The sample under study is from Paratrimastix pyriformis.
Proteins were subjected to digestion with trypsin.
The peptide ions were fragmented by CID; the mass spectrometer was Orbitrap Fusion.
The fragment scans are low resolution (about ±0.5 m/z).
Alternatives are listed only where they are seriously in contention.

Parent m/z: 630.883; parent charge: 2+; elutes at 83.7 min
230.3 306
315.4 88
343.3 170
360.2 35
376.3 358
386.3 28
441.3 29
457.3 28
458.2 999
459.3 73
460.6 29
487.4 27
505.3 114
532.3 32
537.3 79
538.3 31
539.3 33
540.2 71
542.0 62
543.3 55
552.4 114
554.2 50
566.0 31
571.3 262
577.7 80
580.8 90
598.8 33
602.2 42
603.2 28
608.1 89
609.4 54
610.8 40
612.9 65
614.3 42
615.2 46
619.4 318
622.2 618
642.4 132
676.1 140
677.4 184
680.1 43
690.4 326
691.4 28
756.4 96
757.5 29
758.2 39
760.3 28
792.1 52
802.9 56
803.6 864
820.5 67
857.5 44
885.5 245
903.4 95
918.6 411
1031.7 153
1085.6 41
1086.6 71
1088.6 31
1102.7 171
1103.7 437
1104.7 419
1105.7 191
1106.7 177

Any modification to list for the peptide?
Yes. What should be reported: a TMT 6/10/11-plex tag on the N-terminus and a TMT 6/10/11-plex tag on K7.

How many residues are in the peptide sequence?
Residue count: 7.

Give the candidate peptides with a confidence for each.
(+229.16)-LDLANEK(+229.16)
How sure: confident, 99%

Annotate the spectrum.
458.2	b_2
803.6	y_5
622.2	precursor-H2O++
918.6	y_6
376.3	y_1
690.4	y_4
619.4	y_3
571.3	b_3
885.5	b_6
343.3	b_1
642.4	b_4
505.3	y_2
756.4	b_5
315.4	a_1
459.3	b_2 M+1
857.5	a_6
441.3	b_2-NH3
757.5	b_5 M+1
691.4	y_4 M+1
487.4	y_2-H2O

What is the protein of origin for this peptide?
IQ calmodulin-binding motif protein (PAPYR_9653, A0ABQ8U7X8), residues 137 to 143.

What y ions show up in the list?
y1, y2, y3, y4, y5 and y6.

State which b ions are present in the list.
b1, b2, b3, b4, b5 and b6.